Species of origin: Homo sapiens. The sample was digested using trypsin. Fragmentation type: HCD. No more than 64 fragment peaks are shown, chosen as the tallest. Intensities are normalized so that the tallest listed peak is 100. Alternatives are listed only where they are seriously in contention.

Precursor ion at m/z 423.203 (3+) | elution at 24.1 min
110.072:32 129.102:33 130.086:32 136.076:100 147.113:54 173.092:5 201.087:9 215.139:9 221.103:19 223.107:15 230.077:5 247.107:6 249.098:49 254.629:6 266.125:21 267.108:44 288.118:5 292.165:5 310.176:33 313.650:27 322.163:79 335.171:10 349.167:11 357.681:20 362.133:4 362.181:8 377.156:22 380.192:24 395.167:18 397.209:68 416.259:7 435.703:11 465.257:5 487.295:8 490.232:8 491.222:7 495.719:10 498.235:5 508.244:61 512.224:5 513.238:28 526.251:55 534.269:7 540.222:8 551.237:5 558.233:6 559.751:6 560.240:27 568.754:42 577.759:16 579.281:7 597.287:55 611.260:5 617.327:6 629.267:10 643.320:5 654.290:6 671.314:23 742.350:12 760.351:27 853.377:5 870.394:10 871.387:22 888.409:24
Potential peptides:
  LEHQYAQ[Deamidated]SYK	99%
Modified residues: deamidation on Q7
Monoisotopic mass: 1266.5881 Da
Bond coverage: 9 of 9
From protein: Nuclear distribution protein nudE-like 1 (NDEL1, Q9GZM8)
Neutral mass: 1266.587 Da
Order not shown by the fragments: none
Fragment matches:
m/z 147.113: y1 +K
m/z 310.176: y2 +Y
m/z 397.209: y3 +S
m/z 526.251: y4 +Q[Deamidated]
m/z 597.287: y5 +A
m/z 760.351: y6 +Y
m/z 888.409: y7 +Q
m/z 513.238: y8^2 +H
m/z 577.759: y9^2 +E
m/z 380.192: b3 +LEH
m/z 254.629: b4^2 +Q
m/z 671.314: b5 +Y
m/z 742.350: b6 +A
m/z 871.387: b7 +Q[Deamidated]
m/z 129.102: y1-H2O
m/z 130.086: y1-NH3
m/z 292.165: y2-H2O
m/z 579.281: y5-H2O
m/z 870.394: y7-H2O
m/z 435.703: y7-H2O^2
m/z 568.754: y9-H2O^2
m/z 362.181: b3-H2O
m/z 491.222: b4-NH3
m/z 654.290: b5-NH3
m/z 853.377: b7-H2O
m/z 215.139: a2
m/z 643.320: a5
m/z 173.092: int AQ[Deamidated]-CO
m/z 201.087: int AQ[Deamidated]
m/z 249.098: int EH-H2O
m/z 266.125: int HQ
m/z 267.108: int EH
m/z 288.118: int AQ[Deamidated]S
m/z 377.156: int EHQ-H2O
m/z 395.167: int EHQ
m/z 558.233: int EHQY
m/z 110.072: imm(H)
m/z 136.076: imm(Y)